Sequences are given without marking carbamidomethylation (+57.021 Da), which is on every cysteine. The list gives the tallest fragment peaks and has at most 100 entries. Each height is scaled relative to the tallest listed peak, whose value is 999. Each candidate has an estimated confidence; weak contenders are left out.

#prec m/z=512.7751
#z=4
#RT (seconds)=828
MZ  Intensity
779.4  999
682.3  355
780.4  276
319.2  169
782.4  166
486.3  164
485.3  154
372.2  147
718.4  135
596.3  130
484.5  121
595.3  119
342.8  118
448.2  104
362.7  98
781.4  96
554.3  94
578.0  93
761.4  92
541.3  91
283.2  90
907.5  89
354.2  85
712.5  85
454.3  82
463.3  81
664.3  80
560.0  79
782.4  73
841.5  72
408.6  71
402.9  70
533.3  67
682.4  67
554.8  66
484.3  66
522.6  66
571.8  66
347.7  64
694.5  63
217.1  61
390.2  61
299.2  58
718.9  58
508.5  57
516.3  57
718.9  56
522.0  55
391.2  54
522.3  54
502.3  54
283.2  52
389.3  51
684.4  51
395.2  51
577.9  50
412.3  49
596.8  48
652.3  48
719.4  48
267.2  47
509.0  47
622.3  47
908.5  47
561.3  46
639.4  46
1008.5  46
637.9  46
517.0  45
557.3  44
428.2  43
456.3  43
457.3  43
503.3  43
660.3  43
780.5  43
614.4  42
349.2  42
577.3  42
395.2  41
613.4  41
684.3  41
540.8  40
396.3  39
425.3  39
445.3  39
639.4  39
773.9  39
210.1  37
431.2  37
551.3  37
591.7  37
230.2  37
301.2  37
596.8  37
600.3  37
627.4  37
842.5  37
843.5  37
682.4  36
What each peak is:
- b3-H2O, 283.2
- y3, 319.2
- b4-H2O, 354.2
- b4, 372.2
- y4, 448.2
- y8²⁺, 454.3
- b5 or b9²⁺, 485.3
- y5, 595.3
- b6, 613.4
- y6-H2O, 664.3
- y6, 682.3
- b7-H2O, 694.5
- b7, 712.5
- y13²⁺ or b14-H2O²⁺, 718.4
- y7-H2O, 761.4
- y7, 779.4
- y7 iso1, 780.4
- y14²⁺, 782.4
- b8, 841.5
- b8 iso1, 842.5
- y8, 907.5
- y8 iso1, 908.5
- y9, 1008.5
Top candidate: DGKAIKVEQATKPSFESGR (99%)
Modifications: none
Formula: C88H146N26O30
Theoretical neutral mass: 2047.0698 Da
Organism: Homo sapiens
Measured neutral mass: 2047.071 Da
Peptide ends: one end was not made by the enzyme
Order not fixed by the main ion series: D1-A4, Q9-A10, S17-R19

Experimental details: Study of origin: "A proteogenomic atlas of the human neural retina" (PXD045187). Sampled organism(s): Homo sapiens. Sample conditions: material: neural retina; clinical group: healthy (no visual impairment). The digestion used chymotrypsin. For these measurements the instrument was timsTOF Pro 2. MS2 resolution: low (0.5 m/z tolerance).